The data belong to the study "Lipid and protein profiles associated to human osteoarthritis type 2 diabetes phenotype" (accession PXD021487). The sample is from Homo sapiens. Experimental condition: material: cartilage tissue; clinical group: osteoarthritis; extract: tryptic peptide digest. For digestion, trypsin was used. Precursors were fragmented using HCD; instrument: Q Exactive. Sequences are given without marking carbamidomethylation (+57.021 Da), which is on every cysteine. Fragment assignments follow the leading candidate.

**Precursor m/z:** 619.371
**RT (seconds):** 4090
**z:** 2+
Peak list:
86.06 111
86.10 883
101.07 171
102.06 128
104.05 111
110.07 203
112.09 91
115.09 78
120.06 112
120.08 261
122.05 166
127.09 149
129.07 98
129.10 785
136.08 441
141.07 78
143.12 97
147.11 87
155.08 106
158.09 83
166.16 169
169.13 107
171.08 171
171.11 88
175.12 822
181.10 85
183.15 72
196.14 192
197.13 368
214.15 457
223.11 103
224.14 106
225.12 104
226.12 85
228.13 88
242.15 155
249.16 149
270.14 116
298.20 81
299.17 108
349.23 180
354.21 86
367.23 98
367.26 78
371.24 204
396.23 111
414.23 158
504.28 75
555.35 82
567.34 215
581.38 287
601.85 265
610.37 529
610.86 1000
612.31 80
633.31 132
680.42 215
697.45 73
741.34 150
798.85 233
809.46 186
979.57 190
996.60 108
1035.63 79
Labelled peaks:
175.12 y1
371.24 y3
697.45 y6
349.23 y6++
996.60 y9
555.35 y10++
242.15 b2
299.17 b3
158.09 y1-NH3
354.21 y3-NH3
567.34 y5-NH3
680.42 y6-NH3
809.46 y7-NH3
979.57 y9-NH3
224.14 b2-H2O
225.12 b2-NH3
101.07 a1
214.15 a2
610.37 precursor-H2O++
610.86 precursor-NH3++
143.12 internal-LG-CO
169.13 internal-PV-CO
171.11 internal-LG
197.13 internal-PV
86.10 L/I immonium
102.06 E immonium
112.09 R-NH3 immonium
Candidate peptides: {"QLGLELGRPVR": "99%"}
Mods: none; Elemental formula: C54H96N18O15; Share of listed intensity explained: 54%; Source protein: Collagen alpha-2(XI) chain (COL11A2, P13942); Protein positions: 111-121; Species: Homo sapiens; Residues the ladder does not order: L4-E5, L6-R8, P9-V10